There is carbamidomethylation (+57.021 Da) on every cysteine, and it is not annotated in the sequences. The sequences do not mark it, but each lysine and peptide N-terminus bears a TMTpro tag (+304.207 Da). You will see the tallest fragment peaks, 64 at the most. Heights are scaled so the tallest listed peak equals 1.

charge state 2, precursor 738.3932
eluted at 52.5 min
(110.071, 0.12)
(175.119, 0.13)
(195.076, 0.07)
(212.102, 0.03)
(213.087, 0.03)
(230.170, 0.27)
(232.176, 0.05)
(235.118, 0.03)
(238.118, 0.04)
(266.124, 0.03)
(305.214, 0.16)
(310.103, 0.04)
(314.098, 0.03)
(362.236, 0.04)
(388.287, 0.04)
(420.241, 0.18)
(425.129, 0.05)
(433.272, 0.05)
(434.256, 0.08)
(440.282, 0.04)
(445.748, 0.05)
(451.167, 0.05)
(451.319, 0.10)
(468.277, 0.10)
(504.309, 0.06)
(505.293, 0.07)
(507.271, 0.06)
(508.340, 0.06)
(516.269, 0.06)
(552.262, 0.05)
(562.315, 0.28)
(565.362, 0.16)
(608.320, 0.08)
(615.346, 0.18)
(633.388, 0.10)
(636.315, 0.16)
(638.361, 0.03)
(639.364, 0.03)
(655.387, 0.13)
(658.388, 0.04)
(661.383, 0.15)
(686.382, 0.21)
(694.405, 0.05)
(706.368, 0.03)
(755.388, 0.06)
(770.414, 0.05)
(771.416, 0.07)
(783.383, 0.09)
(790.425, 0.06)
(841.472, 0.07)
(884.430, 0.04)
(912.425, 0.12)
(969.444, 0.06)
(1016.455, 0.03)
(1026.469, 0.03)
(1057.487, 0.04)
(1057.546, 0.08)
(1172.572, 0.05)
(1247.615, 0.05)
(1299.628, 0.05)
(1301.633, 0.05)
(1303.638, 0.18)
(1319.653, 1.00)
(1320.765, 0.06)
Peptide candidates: {"GAGTDDH(ox)TLIR": "40%"}
Peak annotations:
305.21 whole tag
655.39 y5
175.12 y1
110.07 immonium H
433.27 b2
770.41 y6
362.24 b1
1057.49 b8-18
706.37 b5
638.36 y5-17

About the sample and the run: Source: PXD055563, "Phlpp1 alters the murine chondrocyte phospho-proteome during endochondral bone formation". Sample: Mus musculus. Sample details: material: chondrocytes; extract: total protein (unenriched); fraction: 03. Proteolysis was carried out with trypsin. Mass spectrometer used: Orbitrap Fusion Lumos.